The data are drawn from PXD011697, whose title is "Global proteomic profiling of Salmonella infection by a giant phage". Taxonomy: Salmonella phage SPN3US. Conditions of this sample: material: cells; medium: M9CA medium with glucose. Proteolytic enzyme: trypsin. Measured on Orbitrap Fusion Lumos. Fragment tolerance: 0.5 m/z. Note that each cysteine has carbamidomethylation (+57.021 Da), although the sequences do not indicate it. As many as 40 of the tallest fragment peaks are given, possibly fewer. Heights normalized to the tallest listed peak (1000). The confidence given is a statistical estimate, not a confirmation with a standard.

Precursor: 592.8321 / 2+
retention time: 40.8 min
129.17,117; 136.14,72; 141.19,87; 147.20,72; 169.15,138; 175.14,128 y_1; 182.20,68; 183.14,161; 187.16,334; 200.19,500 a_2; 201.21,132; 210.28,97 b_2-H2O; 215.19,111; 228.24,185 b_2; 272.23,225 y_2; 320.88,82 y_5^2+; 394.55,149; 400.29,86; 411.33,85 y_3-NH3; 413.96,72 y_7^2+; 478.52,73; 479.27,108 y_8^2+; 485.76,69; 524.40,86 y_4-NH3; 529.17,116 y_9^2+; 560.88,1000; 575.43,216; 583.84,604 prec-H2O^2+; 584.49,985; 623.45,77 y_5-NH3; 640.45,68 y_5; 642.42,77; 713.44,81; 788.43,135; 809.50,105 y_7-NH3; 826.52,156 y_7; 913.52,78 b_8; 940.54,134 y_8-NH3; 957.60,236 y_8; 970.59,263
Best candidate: QVMGEVIRPR
Match confidence: 99%
Share of listed intensity explained: 42%
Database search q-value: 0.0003
From protein: UvsX protein (SPN3US_0216, G5DEV9)
Residues: 7-16